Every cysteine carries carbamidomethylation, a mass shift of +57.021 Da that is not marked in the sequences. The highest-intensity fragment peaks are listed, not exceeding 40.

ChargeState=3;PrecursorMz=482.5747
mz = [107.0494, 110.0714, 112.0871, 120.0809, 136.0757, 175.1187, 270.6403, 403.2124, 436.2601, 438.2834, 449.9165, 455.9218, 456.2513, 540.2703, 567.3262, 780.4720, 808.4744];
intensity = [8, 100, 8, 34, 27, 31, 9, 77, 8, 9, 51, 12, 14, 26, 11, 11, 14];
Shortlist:
- RIS[+79.9663]VEQLHPMR	99%
PTMs: phosphorylation on S3; Calculated monoisotopic mass: 1444.7010 Da; Precursor error: +0.9 ppm; Intensity explained: 74%; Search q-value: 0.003; Source protein: R3H-associated N-terminal domain-containing protein (CELE_Y46G5A.18, Q9U2F1); Taxon: Caenorhabditis elegans
Peaks accounted for: y1 (175.1187) | y3 (403.2124) | y4 (540.2703) | y4 2+ (270.6403) | b4-H3PO4 (438.2834) | b5-H3PO4 (567.3262) | b7-H3PO4 (808.4744) | prec-H3PO4 3+ (449.9165) | imm H (110.0714) | imm R-NH3 (112.0871)

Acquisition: Taxonomy: Caenorhabditis elegans. The sample: material: whole animals, neuronal proteins labelled by TurboID; genotype: pan-neuronal pkc-1(A160E) gain of function; pan-neuronal TurboID; time: young adult; extract: streptavidin-enriched proteins, phosphopeptides. Proteolysis was carried out with trypsin. Setup: Q Exactive HF, HCD.